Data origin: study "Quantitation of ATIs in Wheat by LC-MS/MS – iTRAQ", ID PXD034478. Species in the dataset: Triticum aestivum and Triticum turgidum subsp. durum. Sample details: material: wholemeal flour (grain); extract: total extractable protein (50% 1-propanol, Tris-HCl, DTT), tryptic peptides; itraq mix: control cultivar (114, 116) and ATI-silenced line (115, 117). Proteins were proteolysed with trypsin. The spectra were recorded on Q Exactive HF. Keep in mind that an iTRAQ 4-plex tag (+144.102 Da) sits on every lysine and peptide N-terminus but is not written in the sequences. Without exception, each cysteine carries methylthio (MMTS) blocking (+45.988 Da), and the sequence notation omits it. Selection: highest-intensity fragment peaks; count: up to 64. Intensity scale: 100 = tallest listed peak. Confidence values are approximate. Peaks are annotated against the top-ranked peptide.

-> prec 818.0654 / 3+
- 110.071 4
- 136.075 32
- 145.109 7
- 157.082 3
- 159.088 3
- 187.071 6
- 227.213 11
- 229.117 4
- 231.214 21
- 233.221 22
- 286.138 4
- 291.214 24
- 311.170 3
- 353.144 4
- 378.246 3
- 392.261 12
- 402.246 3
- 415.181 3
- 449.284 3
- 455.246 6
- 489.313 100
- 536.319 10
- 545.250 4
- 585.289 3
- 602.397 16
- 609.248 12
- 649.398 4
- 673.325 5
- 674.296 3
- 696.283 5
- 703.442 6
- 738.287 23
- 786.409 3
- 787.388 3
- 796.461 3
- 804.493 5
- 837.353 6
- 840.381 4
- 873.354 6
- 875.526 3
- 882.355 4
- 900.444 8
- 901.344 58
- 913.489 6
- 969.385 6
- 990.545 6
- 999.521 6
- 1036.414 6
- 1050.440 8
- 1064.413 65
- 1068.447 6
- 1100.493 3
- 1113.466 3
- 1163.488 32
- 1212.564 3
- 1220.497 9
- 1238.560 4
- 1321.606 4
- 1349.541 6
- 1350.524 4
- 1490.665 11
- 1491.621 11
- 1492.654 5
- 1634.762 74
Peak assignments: Y immonium at 136.075; whole tag at 145.109; int(GE) at 187.071; int(ID) at 229.117; int(VGE) at 286.138; y1 at 291.214; y2 at 392.261; int(GEID) at 415.181; y3 at 489.313; b4-CH4SO at 545.250; y4 at 602.397; b4 at 609.248; y5 at 703.442; b5 at 738.287; y6 at 804.493; b6-CH4SO at 837.353; a6 at 873.354; y7 at 875.526; b6 at 901.344; y8 at 990.545; a7 at 1036.414; b7 at 1064.413; b8 at 1163.488; b9 at 1220.497; b10 at 1349.541
Peptide candidates: {"AM(ox)MDEYYVGEIDATTIPTK": "low", "AMM(ox)DEYYVGEIDATTIPTK": "low"}
Precursor neutral mass: 2451.174 Da
Apparently also in the isolation window: LGEDNINVVEGNEQFISASK, 3+, precursor 817.76. Ions: y2 at 378.246; y3 at 449.284; y5 at 649.398; b5 at 673.325; b6 at 786.409; y6 at 796.461; b7 at 900.444; b8 at 999.521